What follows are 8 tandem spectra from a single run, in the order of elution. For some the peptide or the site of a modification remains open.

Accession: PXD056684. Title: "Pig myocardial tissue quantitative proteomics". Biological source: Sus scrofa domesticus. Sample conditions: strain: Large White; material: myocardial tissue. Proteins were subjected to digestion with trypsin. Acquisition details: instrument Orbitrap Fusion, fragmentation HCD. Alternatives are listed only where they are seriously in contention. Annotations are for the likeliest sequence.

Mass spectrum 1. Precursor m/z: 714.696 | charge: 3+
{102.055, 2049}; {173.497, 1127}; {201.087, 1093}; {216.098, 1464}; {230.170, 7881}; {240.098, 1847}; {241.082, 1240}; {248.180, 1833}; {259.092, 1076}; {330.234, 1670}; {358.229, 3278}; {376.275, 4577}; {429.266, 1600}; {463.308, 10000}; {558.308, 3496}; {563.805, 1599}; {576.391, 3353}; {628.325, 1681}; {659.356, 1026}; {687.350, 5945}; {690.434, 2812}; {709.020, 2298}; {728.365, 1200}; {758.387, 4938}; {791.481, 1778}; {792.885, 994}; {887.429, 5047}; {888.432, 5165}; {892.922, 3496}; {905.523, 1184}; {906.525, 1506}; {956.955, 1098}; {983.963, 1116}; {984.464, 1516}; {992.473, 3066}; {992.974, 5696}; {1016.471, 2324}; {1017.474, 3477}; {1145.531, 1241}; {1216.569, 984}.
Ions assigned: no ion series assigned
Likeliest peptide: unassigned
Observed mass: 2141.066 Da

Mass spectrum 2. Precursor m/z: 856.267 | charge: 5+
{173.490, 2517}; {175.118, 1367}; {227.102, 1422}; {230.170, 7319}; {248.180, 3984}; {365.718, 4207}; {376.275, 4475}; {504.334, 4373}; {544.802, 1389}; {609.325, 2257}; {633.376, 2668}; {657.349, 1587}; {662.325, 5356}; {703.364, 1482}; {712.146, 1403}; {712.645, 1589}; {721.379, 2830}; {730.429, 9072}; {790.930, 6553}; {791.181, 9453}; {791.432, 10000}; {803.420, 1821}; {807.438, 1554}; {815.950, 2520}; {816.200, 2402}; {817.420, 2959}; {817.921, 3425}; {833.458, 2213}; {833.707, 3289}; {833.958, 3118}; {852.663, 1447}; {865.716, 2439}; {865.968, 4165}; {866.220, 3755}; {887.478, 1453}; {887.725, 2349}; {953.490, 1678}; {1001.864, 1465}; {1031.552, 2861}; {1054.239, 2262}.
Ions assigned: 376.275 y1+; 504.334 y2+; 633.376 y3+; 730.429 y4+; 365.718 y4++; 544.802 b5++; 609.325 b6++; 703.364 b8++; 817.420 b10++; 1054.239 b20+++; 852.663 prec-NH3^5; 230.170 cleaved tag; 817.921 b10++ 13C
Likeliest peptide: (+229.16)-ENK(+229.16)EEETSIDAAEK(+229.16)PK(+229.16)EVTDVAESPEQK(+229.16) isolated at M+1
Estimated probability: 90%
Observed mass: 4276.299 Da (M+1 peak)

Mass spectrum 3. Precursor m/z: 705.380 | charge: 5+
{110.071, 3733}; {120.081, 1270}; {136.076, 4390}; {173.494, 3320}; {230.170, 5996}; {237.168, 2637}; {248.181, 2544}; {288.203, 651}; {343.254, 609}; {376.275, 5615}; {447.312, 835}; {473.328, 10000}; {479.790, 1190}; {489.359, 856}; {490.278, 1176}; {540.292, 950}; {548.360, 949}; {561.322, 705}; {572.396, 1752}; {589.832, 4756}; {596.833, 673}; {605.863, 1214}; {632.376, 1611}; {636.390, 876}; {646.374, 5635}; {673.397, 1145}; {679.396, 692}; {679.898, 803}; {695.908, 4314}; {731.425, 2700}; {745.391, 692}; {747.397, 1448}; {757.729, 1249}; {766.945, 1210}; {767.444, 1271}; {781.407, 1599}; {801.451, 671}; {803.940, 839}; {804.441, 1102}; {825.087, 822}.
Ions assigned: 376.275 y1+; 473.328 y2+; 237.168 y2++; 636.390 y3+; 479.790 b5++; 561.322 b6++; 589.832 b7++; 646.374 b8++; 695.908 b9++; 731.425 b10++; 766.945 b11++; 757.729 b19+++; 781.407 b20+++; 825.087 b21+++; 110.071 immonium H; 136.076 immonium Y; 230.170 cleaved tag; 767.444 b11++ 13C
Likeliest peptide: (+229.16)-K(+229.16)EGGQYGLVAAC(+57.02)AAGGQGHAMIVEAYPK(+229.16) isolated at M+2
Estimated probability: 90%
Observed mass: 3521.864 Da (M+2 peak)

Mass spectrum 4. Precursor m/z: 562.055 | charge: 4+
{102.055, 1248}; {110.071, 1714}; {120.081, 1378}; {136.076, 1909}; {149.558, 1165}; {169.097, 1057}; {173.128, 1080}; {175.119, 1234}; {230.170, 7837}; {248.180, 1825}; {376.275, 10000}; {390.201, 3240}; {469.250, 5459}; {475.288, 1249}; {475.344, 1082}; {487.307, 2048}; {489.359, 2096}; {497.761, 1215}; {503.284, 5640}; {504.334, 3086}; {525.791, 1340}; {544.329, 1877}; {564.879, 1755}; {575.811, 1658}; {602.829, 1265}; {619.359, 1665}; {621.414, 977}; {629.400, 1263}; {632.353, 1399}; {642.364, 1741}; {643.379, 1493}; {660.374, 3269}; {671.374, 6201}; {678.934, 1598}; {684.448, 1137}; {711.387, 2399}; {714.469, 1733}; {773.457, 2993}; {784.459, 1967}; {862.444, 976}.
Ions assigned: 376.275 y1+; 504.334 y2+; 619.359 y3+; 862.444 y5+; 390.201 b1+; 503.284 b2+; 671.374 b4+; 784.459 b5+; 487.307 y2-NH3+; 475.288 a2+; 643.379 a4+; 102.055 immonium E; 230.170 cleaved tag
Likeliest peptide: (+229.16)-C(+57.02)IPALESITPANEDQK(+229.16) isolated at M+1
Estimated probability: 99%
Observed mass: 2244.191 Da (M+1 peak)

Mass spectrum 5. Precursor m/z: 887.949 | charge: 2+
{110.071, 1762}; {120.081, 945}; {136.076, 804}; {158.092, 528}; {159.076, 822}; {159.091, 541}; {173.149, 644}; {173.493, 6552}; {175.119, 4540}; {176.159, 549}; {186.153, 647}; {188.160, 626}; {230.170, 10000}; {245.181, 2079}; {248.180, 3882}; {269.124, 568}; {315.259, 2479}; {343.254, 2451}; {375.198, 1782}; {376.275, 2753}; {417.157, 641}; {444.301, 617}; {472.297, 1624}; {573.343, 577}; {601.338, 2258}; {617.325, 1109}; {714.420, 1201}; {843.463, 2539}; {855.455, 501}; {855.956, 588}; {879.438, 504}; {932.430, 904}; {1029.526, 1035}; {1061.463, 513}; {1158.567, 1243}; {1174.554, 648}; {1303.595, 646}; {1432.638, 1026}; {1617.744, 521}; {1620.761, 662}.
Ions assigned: 175.119 y1+; 375.198 y3+; 617.325 y5+; 932.430 y7+; 1061.463 y8+; 1174.554 y9+; 1303.595 y10+; 1432.638 y11+; 343.254 b1+; 472.297 b2+; 601.338 b3+; 714.420 b4+; 843.463 b5+; 1029.526 b6+; 1158.567 b7+; 158.092 y1-NH3+; 315.259 a1+; 444.301 a2+; 573.343 a3+; 879.438 prec-NH3++; 230.170 cleaved tag
Likeliest peptide: (+229.16)-IEELEE(+57.02)EIEAER
Estimated probability: 35%
Not ruled out: (+229.16)-IEELEE(+57.02)ELEAER (prob. 35%)
The sequence fits with Ile and with Leu.
Observed mass: 1773.883 Da

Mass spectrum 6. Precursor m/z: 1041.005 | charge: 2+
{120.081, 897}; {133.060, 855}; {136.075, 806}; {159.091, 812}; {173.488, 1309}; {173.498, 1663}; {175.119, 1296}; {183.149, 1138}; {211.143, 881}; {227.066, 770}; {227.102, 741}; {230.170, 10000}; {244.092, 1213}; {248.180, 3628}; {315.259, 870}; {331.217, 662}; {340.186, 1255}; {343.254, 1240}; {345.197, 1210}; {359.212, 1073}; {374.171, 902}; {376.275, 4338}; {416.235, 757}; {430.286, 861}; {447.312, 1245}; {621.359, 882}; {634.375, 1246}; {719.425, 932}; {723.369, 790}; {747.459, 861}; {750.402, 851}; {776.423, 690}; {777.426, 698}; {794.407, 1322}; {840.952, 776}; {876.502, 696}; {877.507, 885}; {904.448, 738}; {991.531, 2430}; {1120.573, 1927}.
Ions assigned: 133.060 y1+; 343.254 b1+; 430.286 b2+; 634.375 b4+; 747.459 b5+; 876.502 b6+; 991.531 b7+; 1120.573 b8+; 244.092 y2-H2O+; 315.259 a1+; 340.186 internal EPL; 120.081 immonium F; 230.170 cleaved tag; 877.507 b6+ 13C
Likeliest peptide: (+229.16)-LSFGLEDEPLEAGTEEN isolated at M+2
Estimated probability: 99%
Taxon: Sus scrofa
Observed mass: 2079.995 Da (M+2 peak)

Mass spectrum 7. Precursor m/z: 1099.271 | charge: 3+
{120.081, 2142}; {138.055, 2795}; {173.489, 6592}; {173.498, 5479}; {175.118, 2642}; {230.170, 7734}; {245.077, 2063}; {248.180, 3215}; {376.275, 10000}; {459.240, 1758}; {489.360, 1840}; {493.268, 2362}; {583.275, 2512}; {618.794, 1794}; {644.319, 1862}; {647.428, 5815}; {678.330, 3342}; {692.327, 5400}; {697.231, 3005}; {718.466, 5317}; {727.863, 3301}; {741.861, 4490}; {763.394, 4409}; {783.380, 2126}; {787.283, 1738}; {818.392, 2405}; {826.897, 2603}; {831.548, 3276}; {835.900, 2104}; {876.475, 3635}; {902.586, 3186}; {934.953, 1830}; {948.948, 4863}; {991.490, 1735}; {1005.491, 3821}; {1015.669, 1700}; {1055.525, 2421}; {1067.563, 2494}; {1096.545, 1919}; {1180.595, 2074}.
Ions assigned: 376.275 y1+; 489.360 y2+; 647.428 y4+; 718.466 y5+; 831.548 y6+; 902.586 y7+; 1015.669 y8+; 459.240 b2+; 644.319 b4+; 583.275 b8++; 618.794 b9++; 692.327 b10++; 741.861 b11++; 835.900 b13++; 948.948 b15++; 1005.491 b16++; 783.380 b12-H2O++; 826.897 b13-H2O++; 1096.545 b18-H2O++; 120.081 immonium F; 230.170 cleaved tag
Likeliest peptide: (+229.16)-NDANPETH(+57.02)AFVTSPEIVTALAIAGTLK(+229.16)
Estimated probability: 70%
Observed mass: 3294.791 Da

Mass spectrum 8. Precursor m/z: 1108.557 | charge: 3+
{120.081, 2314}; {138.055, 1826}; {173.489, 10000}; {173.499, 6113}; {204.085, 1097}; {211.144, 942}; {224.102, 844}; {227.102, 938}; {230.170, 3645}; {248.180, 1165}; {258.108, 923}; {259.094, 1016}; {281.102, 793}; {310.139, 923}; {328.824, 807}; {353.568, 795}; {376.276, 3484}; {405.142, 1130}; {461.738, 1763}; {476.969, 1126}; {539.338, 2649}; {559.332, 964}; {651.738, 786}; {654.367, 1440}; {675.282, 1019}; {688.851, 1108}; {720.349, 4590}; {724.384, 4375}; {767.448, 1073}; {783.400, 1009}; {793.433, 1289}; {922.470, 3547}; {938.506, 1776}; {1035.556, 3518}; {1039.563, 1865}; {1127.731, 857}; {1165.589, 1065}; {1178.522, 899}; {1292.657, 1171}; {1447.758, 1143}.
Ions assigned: 376.276 y1+; 654.367 y3+; 767.448 y4+; 938.506 y6+; 1035.556 y7+; 230.170 cleaved tag
Likeliest peptide: (+229.16)-ENPPVEDSSDEDDK(+229.16)RNPGNLYDK(+229.16) isolated at M+3
Estimated probability: 55%
Observed mass: 3322.649 Da (M+3 peak)